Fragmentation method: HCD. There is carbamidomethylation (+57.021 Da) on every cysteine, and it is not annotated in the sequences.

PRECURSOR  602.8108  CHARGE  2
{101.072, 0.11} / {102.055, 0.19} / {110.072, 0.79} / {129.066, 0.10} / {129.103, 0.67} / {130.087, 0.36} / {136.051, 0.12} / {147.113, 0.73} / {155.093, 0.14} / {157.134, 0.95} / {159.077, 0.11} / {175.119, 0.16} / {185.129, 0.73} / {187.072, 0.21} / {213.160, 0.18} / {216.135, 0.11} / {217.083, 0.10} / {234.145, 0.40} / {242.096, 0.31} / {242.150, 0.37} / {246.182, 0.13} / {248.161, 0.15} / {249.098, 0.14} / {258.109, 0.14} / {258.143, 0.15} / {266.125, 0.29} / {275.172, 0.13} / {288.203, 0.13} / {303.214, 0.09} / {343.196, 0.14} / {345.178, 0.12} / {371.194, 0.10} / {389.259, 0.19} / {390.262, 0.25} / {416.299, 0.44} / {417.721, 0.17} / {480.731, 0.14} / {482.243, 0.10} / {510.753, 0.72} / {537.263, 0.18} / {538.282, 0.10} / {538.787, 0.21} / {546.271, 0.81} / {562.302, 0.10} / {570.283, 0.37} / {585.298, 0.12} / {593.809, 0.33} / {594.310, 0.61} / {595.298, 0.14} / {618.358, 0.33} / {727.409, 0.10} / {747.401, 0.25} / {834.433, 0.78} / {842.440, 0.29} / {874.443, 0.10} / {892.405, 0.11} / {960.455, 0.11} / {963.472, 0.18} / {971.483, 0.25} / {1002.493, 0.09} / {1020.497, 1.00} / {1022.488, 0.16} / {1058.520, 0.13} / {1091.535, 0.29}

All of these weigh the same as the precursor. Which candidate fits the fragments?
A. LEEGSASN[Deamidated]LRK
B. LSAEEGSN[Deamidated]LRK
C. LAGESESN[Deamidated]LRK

It's C: LAGESESN[Deamidated]LRK. Matched b and y ions by option: 7 for A, 7 for B and 17 for C.

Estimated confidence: 99%
Assigned peaks:
1020.50  y9
157.13  a2
546.27  y10 2+
834.43  y7
147.11  y1
185.13  b2
510.75  y9 2+
129.10  y1-H2O
416.30  y3
242.15  b3
130.09  y1-NH3
618.36  y5
593.81  precursor-H2O 2+
1091.54  y10
747.40  y6
187.07  internal GE
102.06  imm E
537.26  y10-H2O 2+
963.47  y8
417.72  y7 2+
258.11  internal AGE
343.20  a4
1058.52  b10
159.08  internal GE-CO
101.07  internal AG-CO
371.19  b4
217.08  internal ES
129.07  internal AG
482.24  y8 2+
303.21  y2
1002.49  y9-H2O